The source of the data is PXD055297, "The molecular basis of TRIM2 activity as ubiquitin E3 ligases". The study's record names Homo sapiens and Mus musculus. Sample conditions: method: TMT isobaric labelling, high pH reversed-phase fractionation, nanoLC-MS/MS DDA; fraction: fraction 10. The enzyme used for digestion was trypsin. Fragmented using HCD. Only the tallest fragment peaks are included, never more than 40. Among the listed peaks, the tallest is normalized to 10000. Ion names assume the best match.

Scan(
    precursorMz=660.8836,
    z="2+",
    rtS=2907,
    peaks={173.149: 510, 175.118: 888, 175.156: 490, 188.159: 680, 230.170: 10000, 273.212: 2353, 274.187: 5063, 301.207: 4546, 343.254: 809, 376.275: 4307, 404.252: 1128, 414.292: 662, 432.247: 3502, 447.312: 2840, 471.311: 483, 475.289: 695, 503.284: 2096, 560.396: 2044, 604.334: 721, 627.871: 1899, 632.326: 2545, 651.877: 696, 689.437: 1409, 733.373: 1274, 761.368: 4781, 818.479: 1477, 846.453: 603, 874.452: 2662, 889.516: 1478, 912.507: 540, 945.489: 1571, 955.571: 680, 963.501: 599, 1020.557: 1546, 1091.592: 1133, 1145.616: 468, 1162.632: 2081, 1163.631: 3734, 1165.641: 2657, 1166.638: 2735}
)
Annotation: [(230.170, "tag ion"), (761.368, "b5"), (301.207, "b1"), (376.275, "y1"), (432.247, "b2"), (447.312, "y2"), (874.452, "b6"), (632.326, "b4"), (273.212, "a1"), (503.284, "b3"), (560.396, "y3"), (945.489, "b7"), (1020.557, "y7"), (889.516, "y6"), (818.479, "y5"), (689.437, "y4"), (733.373, "a5"), (404.252, "a2"), (604.334, "a4"), (651.877, "p-H2O^2+"), (475.289, "a3"), (846.453, "a6")]
Ranking:
#1 (tmt)-AMAEELAK(tmt), near certain
Calculated monoisotopic mass: 1319.7525 Da; Mass error: +0.1 ppm; Intensity explained: 68%; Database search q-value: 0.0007; Protein: FAST kinase domain-containing protein 4 (Tbrg4, Q91YM4); Protein positions: 623-630; Taxon: Mus musculus; Observed mass: 1319.753 Da